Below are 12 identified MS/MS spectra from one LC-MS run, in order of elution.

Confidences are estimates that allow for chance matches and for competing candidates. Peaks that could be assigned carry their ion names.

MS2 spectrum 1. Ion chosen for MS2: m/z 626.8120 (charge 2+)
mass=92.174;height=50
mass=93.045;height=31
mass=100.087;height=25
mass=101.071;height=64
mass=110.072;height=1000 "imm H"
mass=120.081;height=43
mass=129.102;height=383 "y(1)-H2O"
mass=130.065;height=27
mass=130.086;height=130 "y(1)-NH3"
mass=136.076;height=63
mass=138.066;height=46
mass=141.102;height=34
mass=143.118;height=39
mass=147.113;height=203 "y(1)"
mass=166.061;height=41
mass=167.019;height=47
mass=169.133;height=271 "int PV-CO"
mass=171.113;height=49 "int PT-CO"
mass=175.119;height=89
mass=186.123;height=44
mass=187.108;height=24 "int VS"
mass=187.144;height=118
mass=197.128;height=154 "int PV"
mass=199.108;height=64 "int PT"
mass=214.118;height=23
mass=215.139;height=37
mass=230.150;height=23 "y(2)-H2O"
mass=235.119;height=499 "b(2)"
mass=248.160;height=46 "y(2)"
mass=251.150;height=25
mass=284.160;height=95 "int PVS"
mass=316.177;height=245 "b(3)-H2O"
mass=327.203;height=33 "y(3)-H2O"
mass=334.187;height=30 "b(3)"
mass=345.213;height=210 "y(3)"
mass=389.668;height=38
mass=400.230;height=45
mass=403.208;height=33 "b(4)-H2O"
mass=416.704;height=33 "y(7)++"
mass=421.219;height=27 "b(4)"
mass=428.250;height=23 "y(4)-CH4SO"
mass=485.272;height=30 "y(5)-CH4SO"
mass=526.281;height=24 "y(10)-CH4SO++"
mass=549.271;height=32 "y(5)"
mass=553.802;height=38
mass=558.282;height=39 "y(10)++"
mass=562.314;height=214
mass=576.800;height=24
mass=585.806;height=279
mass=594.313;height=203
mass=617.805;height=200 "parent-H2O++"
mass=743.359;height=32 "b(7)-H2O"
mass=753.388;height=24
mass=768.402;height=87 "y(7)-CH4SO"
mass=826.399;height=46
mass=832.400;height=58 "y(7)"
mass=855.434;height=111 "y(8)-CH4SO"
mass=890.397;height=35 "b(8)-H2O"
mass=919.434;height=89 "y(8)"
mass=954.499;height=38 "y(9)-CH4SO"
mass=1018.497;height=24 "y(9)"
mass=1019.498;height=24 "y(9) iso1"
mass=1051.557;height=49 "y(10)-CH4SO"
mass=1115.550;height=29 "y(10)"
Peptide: HPVSPWGM[+15.9949]PTK (prob. 0.99)
Modified residues: oxidation on M8 | Theoretical neutral mass: 1251.6070 Da | Protein match: Large ribosomal subunit protein uL2 (rplB, B6EPS8) | Organism: Aliivibrio salmonicida | Stretches of unproven order: P5-W6, G7-M8

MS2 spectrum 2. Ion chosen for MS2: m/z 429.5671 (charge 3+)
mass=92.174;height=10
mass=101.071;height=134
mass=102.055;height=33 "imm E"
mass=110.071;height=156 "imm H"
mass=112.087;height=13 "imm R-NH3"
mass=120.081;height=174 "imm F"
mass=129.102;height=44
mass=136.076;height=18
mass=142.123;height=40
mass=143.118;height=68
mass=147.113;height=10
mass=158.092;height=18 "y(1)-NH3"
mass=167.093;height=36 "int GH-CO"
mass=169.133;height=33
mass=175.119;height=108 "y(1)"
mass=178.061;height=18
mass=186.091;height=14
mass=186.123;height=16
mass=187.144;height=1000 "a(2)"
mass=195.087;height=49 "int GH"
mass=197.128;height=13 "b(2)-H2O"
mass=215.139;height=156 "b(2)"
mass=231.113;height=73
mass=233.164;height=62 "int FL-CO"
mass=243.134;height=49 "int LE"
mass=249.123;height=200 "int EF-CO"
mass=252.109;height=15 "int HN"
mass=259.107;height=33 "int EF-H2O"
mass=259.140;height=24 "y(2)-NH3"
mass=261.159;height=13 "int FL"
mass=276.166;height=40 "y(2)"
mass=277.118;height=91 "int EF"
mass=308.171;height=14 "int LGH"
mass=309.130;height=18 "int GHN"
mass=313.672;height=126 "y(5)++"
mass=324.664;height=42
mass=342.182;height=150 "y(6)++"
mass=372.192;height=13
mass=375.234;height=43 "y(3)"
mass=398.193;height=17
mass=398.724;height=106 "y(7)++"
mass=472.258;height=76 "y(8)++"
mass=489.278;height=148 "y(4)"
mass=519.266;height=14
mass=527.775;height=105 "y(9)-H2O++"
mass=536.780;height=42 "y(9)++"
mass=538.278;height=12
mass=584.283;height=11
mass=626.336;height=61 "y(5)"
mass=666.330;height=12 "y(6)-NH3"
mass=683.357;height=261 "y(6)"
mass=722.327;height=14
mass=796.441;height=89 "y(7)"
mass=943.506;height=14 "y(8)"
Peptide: TLEFLGHNVTR (prob. 0.99)
Modified residues: none | Theoretical neutral mass: 1285.6779 Da | Protein match: Arginine--tRNA ligase (argS, B6EI57) | Organism: Aliivibrio salmonicida | Stretches of unproven order: T1-L2

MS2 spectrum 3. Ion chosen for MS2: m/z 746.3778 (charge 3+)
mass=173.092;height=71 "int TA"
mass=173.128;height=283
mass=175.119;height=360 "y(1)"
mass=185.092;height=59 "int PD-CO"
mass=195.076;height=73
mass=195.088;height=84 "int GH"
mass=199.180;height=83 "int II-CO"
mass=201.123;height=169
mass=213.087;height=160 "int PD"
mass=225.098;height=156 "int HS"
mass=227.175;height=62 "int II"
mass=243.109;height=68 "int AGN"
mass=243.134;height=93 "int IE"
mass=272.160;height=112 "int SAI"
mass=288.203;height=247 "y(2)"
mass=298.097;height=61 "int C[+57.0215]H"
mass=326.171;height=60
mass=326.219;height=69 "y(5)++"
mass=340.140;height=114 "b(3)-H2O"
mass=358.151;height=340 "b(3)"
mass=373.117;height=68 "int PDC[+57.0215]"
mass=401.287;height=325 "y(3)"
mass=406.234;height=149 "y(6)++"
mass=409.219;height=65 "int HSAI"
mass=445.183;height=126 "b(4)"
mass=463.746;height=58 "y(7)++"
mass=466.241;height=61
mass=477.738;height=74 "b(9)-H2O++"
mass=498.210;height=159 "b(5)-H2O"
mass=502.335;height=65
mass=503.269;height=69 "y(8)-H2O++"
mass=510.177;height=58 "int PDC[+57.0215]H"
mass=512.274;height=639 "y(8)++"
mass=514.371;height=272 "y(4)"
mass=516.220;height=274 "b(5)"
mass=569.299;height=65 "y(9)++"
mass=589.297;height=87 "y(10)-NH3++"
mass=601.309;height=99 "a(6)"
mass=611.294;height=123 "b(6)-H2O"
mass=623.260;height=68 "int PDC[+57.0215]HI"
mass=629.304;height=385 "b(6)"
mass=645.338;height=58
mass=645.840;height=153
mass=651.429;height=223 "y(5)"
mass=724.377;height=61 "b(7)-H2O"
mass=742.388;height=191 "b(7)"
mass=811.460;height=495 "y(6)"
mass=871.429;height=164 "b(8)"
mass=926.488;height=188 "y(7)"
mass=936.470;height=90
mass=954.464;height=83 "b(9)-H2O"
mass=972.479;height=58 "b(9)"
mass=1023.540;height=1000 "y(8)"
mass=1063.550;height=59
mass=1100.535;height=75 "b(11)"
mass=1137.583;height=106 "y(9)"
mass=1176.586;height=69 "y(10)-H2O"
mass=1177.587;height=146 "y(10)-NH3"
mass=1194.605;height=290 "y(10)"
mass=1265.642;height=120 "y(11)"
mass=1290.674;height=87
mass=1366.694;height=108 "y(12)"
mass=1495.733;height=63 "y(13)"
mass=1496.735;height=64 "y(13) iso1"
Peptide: YGHSAIIETAGNPDC[+57.0215]HIILR (prob. 0.99)
Modified residues: carbamidomethylation on C15 | Theoretical neutral mass: 2236.1059 Da | Protein match: Phospho-2-dehydro-3-deoxyheptonate aldolase (aroG, B6ER72) | Organism: Aliivibrio salmonicida | Stretches of unproven order: Y1-H3

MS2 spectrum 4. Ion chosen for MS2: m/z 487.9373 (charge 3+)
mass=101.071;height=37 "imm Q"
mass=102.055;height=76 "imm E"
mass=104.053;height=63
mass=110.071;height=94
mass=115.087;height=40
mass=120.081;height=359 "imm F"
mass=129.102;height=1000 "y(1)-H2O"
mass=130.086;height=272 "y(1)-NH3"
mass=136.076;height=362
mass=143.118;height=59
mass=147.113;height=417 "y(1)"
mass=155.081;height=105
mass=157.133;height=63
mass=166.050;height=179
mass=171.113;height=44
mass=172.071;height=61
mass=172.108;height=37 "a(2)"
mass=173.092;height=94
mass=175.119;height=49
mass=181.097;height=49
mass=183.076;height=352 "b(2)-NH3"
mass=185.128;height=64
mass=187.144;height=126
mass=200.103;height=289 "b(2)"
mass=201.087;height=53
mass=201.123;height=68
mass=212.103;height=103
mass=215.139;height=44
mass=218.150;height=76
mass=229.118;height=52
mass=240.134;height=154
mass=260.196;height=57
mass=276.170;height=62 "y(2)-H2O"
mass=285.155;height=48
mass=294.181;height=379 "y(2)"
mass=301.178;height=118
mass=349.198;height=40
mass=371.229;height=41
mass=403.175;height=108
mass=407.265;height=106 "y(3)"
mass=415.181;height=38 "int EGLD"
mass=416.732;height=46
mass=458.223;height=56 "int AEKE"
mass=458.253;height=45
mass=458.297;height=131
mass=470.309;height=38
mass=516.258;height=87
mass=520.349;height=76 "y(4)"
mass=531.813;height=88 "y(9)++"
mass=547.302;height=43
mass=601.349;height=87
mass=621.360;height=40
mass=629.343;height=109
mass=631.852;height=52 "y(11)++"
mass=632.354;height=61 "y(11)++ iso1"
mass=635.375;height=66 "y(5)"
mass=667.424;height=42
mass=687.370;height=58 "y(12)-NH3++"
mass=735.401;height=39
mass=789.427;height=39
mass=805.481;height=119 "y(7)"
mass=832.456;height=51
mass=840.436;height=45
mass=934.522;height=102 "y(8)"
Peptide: AQAEKEGLDIIFK (prob. 0.99)
Modified residues: none | Theoretical neutral mass: 1460.7875 Da | Protein match: 3-isopropylmalate dehydratase large subunit (leuC, B6ELJ8) | Organism: Aliivibrio salmonicida | Stretches of unproven order: A1-Q2, A3-E4, G7-L8

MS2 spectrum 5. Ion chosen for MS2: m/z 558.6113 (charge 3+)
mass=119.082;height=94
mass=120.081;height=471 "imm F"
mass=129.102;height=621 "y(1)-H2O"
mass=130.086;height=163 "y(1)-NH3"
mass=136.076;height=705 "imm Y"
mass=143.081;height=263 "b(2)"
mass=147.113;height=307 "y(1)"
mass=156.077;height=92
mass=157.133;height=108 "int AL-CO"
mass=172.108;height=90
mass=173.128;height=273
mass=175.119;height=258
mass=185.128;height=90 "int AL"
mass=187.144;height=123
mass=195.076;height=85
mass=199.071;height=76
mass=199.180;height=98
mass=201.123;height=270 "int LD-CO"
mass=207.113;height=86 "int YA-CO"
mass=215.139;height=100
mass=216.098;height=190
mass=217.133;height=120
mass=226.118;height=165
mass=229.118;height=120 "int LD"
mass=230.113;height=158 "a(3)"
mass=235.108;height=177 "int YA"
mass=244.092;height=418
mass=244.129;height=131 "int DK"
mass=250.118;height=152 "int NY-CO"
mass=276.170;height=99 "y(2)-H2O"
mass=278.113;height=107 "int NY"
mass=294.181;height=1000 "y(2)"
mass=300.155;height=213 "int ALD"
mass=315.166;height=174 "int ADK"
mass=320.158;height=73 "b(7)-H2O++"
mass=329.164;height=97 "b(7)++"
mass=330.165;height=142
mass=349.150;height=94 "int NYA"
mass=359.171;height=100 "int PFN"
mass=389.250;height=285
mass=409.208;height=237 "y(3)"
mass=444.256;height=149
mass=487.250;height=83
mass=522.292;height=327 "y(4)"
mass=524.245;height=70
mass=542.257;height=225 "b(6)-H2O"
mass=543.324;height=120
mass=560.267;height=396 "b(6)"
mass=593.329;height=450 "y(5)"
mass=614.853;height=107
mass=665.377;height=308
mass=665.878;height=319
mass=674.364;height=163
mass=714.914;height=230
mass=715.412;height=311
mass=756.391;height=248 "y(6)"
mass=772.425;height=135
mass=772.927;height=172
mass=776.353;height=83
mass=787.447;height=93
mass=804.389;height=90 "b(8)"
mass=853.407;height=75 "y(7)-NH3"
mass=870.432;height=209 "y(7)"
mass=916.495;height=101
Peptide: AADKSSPFNYALDFK (prob. 0.99)
Modified residues: none | Theoretical neutral mass: 1672.8097 Da | Protein match: Lipoprotein (VSAL_I1969, B6EH72) | Organism: Aliivibrio salmonicida | Stretches of unproven order: D3-S6

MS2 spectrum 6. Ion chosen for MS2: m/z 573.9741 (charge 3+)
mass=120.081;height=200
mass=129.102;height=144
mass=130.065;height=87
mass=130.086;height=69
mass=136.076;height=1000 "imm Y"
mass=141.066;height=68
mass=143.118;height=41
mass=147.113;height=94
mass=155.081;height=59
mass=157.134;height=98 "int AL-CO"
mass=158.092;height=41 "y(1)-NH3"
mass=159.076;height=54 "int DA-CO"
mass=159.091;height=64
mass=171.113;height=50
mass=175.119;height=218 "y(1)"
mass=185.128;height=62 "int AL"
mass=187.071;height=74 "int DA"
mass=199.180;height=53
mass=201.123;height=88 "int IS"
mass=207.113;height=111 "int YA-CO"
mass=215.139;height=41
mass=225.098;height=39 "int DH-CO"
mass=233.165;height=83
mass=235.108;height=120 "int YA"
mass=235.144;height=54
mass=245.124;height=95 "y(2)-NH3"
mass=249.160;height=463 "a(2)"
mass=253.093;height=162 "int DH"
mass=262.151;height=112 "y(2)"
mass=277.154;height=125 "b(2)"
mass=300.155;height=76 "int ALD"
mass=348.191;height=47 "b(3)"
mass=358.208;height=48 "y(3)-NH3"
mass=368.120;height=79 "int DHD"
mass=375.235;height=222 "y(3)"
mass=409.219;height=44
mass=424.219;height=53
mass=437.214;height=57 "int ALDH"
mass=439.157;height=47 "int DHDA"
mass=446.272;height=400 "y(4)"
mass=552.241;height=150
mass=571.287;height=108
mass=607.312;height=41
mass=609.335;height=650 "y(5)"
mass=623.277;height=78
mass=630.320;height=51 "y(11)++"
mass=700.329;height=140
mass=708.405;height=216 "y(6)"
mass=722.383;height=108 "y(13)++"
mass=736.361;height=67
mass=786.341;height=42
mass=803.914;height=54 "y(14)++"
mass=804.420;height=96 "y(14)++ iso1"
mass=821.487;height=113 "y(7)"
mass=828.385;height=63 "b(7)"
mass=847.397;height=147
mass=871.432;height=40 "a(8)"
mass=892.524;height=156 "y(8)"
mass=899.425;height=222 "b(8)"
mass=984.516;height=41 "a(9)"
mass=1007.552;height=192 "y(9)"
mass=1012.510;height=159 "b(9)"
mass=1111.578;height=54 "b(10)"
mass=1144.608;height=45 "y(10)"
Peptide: LYALDHDALVYAISR (prob. 0.99)
Modified residues: none | Theoretical neutral mass: 1718.8992 Da | Protein match: 3-dehydroquinate synthase (aroB, B6EM44) | Organism: Aliivibrio salmonicida | Stretches of unproven order: none

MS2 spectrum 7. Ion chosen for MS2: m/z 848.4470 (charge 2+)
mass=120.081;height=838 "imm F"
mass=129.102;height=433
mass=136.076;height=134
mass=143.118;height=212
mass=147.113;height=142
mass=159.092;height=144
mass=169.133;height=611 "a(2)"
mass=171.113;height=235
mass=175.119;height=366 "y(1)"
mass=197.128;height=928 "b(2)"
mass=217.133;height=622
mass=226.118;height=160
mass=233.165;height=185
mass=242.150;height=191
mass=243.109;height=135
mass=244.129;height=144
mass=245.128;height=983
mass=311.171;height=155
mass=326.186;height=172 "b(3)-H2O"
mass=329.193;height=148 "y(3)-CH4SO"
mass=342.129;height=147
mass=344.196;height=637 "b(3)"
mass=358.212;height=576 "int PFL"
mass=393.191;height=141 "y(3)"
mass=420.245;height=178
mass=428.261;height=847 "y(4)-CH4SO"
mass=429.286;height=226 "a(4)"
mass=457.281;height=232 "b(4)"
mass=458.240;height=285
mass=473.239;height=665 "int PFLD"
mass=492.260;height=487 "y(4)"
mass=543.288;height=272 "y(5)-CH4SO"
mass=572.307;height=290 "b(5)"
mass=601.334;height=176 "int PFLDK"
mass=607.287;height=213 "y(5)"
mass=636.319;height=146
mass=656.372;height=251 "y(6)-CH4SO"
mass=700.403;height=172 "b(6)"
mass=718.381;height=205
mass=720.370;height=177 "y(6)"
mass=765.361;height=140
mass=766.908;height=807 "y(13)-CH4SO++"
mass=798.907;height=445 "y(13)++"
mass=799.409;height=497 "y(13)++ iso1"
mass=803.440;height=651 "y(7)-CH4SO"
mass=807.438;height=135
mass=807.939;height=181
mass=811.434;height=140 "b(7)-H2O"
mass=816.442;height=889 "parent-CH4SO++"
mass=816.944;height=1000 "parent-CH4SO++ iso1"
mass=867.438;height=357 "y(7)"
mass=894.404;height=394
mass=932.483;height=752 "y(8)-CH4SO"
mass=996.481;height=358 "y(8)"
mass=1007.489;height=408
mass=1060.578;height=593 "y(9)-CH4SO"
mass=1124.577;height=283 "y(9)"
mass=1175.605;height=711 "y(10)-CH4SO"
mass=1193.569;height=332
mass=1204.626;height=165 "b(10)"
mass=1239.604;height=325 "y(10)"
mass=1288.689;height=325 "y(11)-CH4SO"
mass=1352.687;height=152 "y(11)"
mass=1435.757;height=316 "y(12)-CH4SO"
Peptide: VPFLDKEFIDVAM[+15.9949]R (prob. 0.99)
Modified residues: oxidation on M13 | Theoretical neutral mass: 1694.8702 Da | Protein match: asparagine synthase (glutamine-hydrolyzing) (asnB, B6EHL2) | Organism: Aliivibrio salmonicida | Stretches of unproven order: A12-M13
Likely also present: LGANFWIEETDTTAK [z=2] - 147.11 y(1); 171.11 b(2); 242.15 b(3); 420.25 y(4); 636.32 y(6); 765.36 y(7); 894.40 y(8); 1007.49 y(9); 1193.57 y(10)

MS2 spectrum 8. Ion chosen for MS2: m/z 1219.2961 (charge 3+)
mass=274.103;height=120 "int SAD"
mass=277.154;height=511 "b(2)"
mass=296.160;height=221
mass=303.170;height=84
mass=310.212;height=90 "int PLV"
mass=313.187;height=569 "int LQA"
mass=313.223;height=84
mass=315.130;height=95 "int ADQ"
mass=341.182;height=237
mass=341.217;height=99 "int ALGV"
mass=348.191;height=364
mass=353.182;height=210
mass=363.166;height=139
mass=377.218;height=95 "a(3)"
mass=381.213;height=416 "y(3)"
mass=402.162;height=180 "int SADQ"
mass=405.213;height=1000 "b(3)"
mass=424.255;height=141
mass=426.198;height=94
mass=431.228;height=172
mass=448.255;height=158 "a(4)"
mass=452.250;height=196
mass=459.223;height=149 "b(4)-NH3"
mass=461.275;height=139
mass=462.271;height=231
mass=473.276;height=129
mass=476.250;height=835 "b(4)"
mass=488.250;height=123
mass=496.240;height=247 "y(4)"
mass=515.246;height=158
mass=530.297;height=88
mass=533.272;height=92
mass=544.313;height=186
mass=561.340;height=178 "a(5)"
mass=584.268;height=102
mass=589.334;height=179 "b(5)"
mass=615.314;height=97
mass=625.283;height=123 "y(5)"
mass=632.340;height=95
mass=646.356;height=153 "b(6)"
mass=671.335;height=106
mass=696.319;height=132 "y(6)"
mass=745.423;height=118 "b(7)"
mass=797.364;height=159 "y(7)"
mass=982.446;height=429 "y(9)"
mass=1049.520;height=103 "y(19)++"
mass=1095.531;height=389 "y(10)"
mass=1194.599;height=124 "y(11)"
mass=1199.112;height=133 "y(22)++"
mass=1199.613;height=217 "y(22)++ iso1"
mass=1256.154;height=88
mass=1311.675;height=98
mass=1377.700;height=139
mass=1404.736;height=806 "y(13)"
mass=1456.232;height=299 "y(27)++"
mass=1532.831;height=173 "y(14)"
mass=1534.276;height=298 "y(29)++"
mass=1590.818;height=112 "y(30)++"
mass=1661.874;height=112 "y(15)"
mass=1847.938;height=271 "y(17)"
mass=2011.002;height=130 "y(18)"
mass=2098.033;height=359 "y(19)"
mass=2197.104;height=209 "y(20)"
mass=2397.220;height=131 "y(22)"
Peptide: YLQALGVSADQISIVSYGEEKPLVLGQTAEDYAK (prob. 0.99)
Modified residues: none | Theoretical neutral mass: 3654.8669 Da | Protein match: Peptidoglycan-associated lipoprotein (pal, B6EGK4) | Organism: Aliivibrio salmonicida | Stretches of unproven order: Y1-L2, S8-I12, S13-I14, G18-E19, P22-L23, G26-Q27, Y32-K34

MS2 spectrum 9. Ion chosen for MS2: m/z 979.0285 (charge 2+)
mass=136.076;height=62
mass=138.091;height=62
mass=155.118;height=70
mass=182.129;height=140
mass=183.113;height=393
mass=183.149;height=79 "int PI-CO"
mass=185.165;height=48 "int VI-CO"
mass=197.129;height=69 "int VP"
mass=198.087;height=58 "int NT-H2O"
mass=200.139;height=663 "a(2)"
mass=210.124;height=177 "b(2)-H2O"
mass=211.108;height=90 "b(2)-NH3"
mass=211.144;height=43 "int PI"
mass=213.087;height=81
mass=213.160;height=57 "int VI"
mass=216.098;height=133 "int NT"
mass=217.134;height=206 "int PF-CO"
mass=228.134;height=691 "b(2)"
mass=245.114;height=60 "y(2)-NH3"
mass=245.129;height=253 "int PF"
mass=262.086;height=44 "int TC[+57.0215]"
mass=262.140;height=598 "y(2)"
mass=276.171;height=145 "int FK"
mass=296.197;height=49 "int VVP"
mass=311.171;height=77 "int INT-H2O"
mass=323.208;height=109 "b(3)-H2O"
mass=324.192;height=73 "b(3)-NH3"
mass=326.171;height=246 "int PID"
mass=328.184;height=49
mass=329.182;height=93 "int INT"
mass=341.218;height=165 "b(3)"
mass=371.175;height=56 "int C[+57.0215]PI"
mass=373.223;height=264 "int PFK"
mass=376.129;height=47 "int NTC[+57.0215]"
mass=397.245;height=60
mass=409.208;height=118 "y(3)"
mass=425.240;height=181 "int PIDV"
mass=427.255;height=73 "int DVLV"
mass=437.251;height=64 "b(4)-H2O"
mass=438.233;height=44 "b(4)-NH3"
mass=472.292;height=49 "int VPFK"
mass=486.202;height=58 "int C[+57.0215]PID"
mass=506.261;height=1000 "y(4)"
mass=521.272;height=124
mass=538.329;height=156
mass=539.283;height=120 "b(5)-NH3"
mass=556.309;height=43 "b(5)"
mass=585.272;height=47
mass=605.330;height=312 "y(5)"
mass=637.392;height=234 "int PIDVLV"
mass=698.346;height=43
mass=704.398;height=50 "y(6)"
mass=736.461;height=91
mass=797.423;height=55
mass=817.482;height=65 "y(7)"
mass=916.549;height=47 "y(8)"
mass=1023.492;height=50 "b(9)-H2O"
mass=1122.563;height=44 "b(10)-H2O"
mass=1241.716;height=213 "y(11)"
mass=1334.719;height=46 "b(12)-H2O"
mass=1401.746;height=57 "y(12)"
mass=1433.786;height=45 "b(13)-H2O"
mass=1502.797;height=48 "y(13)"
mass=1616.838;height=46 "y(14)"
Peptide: QVINTC[+57.0215]PIDVLVVPFKD (prob. 0.99)
Modified residues: carbamidomethylation on C6 | Theoretical neutral mass: 1956.0390 Da | Protein match: Universal stress protein (uspA, B6EGR5) | Organism: Aliivibrio salmonicida | Stretches of unproven order: Q1-V2, P7-D9, K16-D17

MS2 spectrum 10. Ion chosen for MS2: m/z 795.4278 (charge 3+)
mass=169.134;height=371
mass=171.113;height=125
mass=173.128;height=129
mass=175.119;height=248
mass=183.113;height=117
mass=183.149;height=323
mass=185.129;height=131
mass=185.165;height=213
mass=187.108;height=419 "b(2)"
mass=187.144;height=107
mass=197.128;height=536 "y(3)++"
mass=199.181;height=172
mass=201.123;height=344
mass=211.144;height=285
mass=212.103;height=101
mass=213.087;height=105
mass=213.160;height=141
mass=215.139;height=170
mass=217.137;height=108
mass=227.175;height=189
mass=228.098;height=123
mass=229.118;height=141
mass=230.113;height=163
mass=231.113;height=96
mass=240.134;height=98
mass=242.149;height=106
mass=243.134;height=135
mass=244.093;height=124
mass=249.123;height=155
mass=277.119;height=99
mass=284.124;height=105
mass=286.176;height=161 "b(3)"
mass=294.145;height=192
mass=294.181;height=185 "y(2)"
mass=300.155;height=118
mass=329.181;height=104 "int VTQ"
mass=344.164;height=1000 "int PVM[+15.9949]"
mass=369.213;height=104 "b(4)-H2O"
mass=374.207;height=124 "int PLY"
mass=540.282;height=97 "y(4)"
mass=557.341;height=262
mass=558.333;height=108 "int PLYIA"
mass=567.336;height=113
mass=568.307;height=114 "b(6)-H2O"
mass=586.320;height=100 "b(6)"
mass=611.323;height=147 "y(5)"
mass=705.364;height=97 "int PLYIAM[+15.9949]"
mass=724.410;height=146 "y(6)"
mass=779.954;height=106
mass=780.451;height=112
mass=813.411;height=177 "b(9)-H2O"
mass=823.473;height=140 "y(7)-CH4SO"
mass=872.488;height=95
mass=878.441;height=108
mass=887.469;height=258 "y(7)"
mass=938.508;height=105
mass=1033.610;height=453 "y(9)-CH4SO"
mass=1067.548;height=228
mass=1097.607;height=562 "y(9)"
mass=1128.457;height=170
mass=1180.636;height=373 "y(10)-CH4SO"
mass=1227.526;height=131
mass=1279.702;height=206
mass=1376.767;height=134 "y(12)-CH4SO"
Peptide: SVVTQASSAIPVM[+15.9949]PLYIAM[+15.9949]VFK (prob. 0.90)
Modified residues: oxidation on M13 and oxidation on M19 | Theoretical neutral mass: 2383.2531 Da | Protein match: Enoyl-[acyl-carrier-protein] reductase [NADH] (fabV, B6EHQ2) | Organism: Aliivibrio salmonicida | Stretches of unproven order: S1-V2, T4-A6, S7-M13, P14-L15, F21-K22

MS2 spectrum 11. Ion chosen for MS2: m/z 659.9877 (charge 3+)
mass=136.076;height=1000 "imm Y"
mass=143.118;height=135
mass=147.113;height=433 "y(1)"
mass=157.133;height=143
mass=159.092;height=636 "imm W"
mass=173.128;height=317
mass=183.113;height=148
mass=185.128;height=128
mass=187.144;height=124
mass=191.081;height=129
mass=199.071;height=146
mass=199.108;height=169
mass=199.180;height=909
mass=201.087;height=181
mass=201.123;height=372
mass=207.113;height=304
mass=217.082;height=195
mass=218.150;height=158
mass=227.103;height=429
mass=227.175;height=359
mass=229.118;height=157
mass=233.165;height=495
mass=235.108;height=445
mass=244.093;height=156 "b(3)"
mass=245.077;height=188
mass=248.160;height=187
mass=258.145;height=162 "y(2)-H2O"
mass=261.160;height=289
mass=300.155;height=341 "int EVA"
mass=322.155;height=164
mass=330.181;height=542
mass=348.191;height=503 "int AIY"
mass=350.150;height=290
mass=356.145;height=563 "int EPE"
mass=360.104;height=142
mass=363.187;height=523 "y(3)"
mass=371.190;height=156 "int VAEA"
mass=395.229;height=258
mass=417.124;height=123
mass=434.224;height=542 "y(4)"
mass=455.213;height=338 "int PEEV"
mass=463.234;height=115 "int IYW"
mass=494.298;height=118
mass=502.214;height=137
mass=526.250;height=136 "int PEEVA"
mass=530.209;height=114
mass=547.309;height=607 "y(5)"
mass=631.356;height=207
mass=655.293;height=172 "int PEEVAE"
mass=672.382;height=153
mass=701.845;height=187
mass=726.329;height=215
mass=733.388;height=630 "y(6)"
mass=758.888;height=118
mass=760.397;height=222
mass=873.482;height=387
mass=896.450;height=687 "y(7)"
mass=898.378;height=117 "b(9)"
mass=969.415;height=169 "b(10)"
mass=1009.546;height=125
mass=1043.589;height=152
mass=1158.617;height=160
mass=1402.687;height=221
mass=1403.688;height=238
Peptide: GGEPEEVAEAIYWLASEK (prob. 0.99)
Modified residues: none | Theoretical neutral mass: 1976.9367 Da | Protein match: 3-oxoacyl-[acyl-carrier-protein] reductase FabG (VSAL_I1482, B6EL67) | Organism: Aliivibrio salmonicida | Stretches of unproven order: G1-E3, P4-E9, S16-E17

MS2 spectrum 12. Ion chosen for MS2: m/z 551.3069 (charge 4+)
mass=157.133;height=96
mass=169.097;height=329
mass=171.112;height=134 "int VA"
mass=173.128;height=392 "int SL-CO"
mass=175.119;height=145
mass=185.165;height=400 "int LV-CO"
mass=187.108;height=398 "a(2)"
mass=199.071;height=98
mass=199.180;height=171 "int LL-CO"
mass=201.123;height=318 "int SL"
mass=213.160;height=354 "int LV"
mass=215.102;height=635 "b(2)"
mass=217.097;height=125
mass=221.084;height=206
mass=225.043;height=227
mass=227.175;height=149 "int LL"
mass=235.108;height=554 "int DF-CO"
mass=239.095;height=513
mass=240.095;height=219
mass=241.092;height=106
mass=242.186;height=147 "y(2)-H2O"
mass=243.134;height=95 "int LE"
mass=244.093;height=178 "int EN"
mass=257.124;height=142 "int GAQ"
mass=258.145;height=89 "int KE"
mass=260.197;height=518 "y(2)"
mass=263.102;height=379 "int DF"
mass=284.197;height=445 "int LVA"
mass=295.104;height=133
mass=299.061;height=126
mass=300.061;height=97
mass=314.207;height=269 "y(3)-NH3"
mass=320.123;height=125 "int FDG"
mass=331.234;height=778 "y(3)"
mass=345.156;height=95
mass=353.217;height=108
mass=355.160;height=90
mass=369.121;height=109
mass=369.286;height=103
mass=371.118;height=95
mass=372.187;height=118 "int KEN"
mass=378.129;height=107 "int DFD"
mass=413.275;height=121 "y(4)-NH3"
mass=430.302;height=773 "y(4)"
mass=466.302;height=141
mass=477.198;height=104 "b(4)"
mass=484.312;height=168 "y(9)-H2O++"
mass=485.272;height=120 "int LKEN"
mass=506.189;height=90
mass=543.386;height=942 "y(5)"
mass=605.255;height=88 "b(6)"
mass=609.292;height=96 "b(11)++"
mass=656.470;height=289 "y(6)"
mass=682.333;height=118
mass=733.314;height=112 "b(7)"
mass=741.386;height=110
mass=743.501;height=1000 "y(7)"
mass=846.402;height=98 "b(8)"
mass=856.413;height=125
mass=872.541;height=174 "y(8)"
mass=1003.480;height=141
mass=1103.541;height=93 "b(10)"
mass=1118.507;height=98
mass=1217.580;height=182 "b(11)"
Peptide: VDFDGAQLKENLESLLVALK (prob. 0.99)
Modified residues: none | Theoretical neutral mass: 2201.1943 Da | Protein match: Large ribosomal subunit protein uL1 (rplA, B6ENR6) | Organism: Aliivibrio salmonicida | Stretches of unproven order: V1-D2, F3-D4, G5-A6, K9-E10, L19-K20

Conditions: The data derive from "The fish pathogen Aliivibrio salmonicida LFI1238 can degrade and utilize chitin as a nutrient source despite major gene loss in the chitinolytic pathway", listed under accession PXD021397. The sample derives from Aliivibrio salmonicida LFI1238. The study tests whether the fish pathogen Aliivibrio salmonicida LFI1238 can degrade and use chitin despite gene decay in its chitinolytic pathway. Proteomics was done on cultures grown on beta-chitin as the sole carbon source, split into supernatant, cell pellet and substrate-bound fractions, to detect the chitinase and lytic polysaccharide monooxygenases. Recorded for this sample: strain: LFI1238; medium: minimal medium with 1% beta-chitin as sole carbon source; time: mid-exponential phase. Digest: trypsin. Acquisition details: instrument Q Exactive, fragmentation HCD.